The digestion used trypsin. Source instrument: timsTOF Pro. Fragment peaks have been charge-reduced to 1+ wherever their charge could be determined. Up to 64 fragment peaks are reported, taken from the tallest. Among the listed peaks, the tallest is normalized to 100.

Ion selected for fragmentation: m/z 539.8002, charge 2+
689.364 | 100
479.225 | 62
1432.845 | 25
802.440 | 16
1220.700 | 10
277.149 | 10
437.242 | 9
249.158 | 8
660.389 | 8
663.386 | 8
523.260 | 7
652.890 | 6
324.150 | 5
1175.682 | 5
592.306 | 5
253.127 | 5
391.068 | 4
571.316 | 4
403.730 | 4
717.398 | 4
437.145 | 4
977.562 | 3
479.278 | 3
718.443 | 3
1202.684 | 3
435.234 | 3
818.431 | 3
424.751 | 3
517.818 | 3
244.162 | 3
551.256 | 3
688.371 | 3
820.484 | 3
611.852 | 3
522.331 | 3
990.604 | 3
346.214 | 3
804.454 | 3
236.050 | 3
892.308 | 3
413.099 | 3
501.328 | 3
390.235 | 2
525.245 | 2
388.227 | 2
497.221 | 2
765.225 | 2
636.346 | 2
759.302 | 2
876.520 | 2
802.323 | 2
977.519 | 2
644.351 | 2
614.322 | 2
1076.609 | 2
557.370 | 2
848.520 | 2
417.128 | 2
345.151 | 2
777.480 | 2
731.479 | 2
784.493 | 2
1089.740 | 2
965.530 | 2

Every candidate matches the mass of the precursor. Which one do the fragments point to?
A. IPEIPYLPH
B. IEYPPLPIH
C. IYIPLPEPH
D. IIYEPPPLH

Result: C, IYIPLPEPH. Matches among the b and y ions: 1 for A, 0 for B, 7 for C and 2 for D.

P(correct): 0.98
Peaks accounted for:
mz,ion
689.364,y6
479.225,y4
802.440,y7
277.149,b2
249.158,a2
592.306,y5
253.127,y2
390.235,b3